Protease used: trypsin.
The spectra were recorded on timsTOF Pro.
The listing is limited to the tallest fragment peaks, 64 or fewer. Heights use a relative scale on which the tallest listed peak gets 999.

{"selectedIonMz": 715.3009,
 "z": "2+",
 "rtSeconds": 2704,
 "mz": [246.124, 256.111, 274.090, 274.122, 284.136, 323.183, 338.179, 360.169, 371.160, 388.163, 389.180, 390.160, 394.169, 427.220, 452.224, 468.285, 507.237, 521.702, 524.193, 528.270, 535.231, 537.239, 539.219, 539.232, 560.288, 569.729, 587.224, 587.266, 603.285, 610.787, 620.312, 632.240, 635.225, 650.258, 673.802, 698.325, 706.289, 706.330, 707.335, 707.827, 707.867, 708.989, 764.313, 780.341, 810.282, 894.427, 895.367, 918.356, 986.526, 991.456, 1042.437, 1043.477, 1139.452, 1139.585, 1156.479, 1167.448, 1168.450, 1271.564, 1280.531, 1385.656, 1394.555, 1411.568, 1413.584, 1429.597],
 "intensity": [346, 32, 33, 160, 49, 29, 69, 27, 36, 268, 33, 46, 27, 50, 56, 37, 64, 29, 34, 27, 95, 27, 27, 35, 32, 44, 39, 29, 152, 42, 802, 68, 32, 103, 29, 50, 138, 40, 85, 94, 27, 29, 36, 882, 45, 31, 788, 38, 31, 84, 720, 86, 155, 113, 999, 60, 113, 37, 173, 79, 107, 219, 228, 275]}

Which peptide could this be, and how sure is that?
1) C[Carbamidomethyl]LNFDC[Carbamidomethyl]PANYR | near certain, 99%

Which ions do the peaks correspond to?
[(246.124, "a2"), (256.111, "b2-H2O"), (274.122, "b2"), (338.179, "y2"), (360.169, "a3"), (388.163, "b3"), (452.224, "y3"), (507.237, "a4"), (535.231, "b4"), (603.285, "y5-NH3"), (620.312, "y5"), (650.258, "b5"), (706.289, "parent-H2O²⁺"), (780.341, "y6"), (810.282, "b6"), (895.367, "y7"), (1042.437, "y8"), (1139.452, "y9-NH3"), (1156.479, "y9"), (1429.597, "parent")]

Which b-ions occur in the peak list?
b2, b3, b4, b5 and b6.

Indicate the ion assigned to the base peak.
m/z 1156.479 is due to y9, that is, the last 9 residues (NFDCPANYR), charge 1+.

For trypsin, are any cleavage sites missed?
No missed cleavages.

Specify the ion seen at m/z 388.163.
That peak, m/z 388.163, is b3: the first 3 residues (CLN), charge 1+.